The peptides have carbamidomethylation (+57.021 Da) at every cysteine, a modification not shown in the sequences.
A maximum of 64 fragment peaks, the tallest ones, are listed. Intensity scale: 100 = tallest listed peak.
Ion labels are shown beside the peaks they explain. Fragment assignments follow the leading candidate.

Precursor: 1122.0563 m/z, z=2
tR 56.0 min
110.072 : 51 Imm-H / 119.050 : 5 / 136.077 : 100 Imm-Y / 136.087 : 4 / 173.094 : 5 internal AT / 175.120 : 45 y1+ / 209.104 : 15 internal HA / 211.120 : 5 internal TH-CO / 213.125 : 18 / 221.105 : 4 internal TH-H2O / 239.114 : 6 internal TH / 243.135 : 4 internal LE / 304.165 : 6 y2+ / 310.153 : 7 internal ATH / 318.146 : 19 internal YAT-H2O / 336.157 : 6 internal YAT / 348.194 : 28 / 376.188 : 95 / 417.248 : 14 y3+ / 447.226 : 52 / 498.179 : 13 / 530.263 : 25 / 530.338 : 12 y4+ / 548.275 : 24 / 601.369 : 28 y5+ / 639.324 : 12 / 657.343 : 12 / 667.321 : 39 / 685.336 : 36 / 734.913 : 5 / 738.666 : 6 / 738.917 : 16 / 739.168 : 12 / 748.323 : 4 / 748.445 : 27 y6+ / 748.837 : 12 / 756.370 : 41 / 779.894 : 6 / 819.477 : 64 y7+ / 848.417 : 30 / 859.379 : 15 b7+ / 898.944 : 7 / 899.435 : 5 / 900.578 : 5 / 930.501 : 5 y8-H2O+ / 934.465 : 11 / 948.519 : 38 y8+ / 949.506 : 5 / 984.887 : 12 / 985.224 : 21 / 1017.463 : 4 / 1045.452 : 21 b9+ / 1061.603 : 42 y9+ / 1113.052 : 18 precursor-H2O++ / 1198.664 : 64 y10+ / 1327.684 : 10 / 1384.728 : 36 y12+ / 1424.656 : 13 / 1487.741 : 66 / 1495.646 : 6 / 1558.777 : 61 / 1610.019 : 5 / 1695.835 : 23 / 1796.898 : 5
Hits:
1) (ac)-LYATHACGEHLEAFALLER - almost certain, 98%
Modified residues: acetylation on the N-terminus
Chemical formula: C100H151N27O30S
Calculated monoisotopic mass: 2242.0841 Da
Error: +6.2 ppm
From protein: Tyrosine 3-monooxygenase (TH, P07101)
Precursor neutral mass: 2242.098 Da
Order not shown by the fragments: L1-C7, G8-E9

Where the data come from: In terms of species, the sample is from Homo sapiens. For these spectra the fragmentation method was HCD.